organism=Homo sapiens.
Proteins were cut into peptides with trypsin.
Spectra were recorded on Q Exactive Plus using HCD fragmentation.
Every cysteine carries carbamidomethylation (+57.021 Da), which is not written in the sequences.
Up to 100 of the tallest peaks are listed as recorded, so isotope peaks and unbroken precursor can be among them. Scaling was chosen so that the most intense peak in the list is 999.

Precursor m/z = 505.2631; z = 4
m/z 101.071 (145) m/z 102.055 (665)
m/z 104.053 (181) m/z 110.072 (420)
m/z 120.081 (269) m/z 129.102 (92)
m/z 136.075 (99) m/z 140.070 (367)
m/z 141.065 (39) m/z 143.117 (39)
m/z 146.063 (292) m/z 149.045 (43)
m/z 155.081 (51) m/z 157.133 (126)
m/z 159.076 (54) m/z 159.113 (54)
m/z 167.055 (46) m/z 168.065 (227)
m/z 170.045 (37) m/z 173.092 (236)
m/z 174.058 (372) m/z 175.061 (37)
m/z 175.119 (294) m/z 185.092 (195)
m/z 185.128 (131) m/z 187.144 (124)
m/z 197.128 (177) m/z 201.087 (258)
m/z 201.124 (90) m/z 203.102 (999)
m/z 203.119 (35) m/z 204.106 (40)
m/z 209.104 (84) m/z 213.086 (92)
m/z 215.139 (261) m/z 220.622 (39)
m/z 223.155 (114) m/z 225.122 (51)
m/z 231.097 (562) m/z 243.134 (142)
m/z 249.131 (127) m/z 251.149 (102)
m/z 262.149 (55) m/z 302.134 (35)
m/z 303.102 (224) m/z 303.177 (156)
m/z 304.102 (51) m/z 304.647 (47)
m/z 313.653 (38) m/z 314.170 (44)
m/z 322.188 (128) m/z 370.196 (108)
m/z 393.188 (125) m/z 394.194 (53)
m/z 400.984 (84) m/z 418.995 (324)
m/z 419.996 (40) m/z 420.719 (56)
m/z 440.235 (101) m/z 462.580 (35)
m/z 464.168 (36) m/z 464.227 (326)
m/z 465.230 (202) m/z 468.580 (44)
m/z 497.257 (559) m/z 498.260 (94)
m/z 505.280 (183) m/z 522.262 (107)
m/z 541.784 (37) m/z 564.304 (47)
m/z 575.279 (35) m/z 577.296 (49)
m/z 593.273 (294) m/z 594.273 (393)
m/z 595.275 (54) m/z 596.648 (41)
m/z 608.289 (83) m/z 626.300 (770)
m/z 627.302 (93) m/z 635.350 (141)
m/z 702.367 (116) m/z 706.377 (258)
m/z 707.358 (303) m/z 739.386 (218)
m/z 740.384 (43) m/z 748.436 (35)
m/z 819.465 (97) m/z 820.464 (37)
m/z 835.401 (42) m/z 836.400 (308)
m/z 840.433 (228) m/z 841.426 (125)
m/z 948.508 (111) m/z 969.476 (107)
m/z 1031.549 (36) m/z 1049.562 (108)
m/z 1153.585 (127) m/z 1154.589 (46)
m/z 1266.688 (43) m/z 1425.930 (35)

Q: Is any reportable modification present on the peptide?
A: None.

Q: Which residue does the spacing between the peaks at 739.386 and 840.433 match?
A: Measured gap 101.047 versus residue mass 101.048: a match to threonine (T).

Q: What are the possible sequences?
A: TEAEIAHIALETLEGHQR
Confidence: confident, 99%

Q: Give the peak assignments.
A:
* 101.07 = imm Q
* 102.06 = imm E
* 110.07 = imm H
* 175.12 = y1
* 203.10 = a2
* 204.11 = a2 isotope
* 213.09 = b2-H2O
* 220.62 = y3 2+
* 231.10 = b2
* 249.13 = y4 2+
* 302.13 = b3
* 303.18 = y2
* 304.65 = y5-H2O 2+
* 313.65 = y5 2+
* 314.17 = internal-AEI
* 322.19 = internal-IAH
* 370.20 = y6 2+
* 420.72 = y7 2+
* 440.24 = y3
* 468.58 = y12 3+
* 497.26 = y4
* 498.26 = y4 isotope
* 541.78 = y9 2+
* 577.30 = y10 2+
* 596.65 = y16 3+
* 608.29 = y5-H2O
* 626.30 = y5
* 627.30 = y5 isotope
* 702.37 = y12 2+
* 739.39 = y6
* 740.38 = y6 isotope
* 840.43 = y7
* 969.48 = y8
* 1031.55 = b10-H2O
* 1049.56 = b10
* 1153.59 = y10
* 1154.59 = y10 isotope
* 1266.69 = y11

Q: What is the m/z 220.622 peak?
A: The m/z 220.622 peak is y3 2+, meaning the last 3 residues (HQR), charge 2+.